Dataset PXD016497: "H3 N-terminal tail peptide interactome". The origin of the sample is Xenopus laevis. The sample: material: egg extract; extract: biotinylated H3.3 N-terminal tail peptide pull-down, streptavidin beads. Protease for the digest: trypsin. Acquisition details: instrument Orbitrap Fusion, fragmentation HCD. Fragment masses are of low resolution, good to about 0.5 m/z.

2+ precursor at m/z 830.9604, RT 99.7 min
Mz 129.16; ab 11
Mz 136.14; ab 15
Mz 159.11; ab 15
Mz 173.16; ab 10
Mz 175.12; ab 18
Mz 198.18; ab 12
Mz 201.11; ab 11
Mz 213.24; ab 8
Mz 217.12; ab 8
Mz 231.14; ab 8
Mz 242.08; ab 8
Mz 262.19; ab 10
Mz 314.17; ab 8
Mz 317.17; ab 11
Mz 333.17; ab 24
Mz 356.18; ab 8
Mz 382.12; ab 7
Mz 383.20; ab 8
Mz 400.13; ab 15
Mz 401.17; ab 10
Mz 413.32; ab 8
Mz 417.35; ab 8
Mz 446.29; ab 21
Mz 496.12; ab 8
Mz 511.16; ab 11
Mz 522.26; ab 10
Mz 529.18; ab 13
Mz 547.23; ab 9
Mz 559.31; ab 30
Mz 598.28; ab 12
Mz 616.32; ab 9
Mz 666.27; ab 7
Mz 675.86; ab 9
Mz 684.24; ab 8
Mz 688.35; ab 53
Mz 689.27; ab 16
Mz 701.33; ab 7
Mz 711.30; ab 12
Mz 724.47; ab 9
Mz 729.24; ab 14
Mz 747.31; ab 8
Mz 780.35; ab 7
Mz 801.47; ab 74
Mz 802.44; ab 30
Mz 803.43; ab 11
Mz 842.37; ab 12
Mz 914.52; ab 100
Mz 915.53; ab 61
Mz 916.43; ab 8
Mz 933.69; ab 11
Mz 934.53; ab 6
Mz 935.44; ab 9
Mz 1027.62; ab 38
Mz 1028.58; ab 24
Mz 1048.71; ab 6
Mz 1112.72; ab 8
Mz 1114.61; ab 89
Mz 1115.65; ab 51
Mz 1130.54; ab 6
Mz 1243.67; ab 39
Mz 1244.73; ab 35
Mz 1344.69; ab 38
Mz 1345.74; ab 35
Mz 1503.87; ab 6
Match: GTGTTESILIEILASR - 99%
Modified residues: none
Mass error: +1.2 ppm
Share of listed intensity explained: 75%
Backbone bonds with an ion: 13 of 15
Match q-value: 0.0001
Residues the ladder does not order: G1-T2, G3-T4
What each peak is: b2 159.11; y1 175.12; b3-H2O 198.18; y2 262.19; b4 317.17; y3 333.17; b5-H2O 400.13; y4 446.29; b6-H2O 529.18; b6 547.23; y5 559.31; b7-H2O 616.32; y6 688.35; y6 isotope 689.27; b8-H2O 729.24; b8 747.31; y7 801.47; y7 isotope 802.44; b9-H2O 842.37; y8 914.52; y8 isotope 915.53; y9 1027.62; y9 isotope 1028.58; y10 1114.61; y10 isotope 1115.65; y11 1243.67; y11 isotope 1244.73; y12 1344.69; y12 isotope 1345.74